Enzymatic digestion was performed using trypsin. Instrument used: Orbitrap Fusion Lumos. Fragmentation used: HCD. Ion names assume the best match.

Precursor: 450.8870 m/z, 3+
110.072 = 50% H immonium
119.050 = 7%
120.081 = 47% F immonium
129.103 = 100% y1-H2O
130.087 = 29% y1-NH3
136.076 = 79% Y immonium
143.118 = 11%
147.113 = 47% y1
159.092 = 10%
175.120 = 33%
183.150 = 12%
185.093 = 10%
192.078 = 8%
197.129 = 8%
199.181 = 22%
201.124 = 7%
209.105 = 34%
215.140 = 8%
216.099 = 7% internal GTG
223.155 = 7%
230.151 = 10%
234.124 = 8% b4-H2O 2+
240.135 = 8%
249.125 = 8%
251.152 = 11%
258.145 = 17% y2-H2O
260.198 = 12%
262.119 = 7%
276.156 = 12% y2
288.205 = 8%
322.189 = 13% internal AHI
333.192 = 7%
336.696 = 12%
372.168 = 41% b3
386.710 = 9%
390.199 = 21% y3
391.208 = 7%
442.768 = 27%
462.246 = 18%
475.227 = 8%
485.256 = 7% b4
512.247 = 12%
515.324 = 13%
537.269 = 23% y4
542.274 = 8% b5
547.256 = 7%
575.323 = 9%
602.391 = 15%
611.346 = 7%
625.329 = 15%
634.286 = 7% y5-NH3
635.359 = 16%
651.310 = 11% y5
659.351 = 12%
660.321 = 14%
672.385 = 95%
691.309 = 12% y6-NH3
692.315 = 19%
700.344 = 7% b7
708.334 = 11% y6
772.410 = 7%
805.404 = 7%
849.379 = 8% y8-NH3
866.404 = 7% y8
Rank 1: YAHIGTGNFNEK
Est. probability: 99%
Calculated mass: 1349.6364 Da
Mass error: +2.0 ppm
Backbone bonds with an ion: 9 of 11
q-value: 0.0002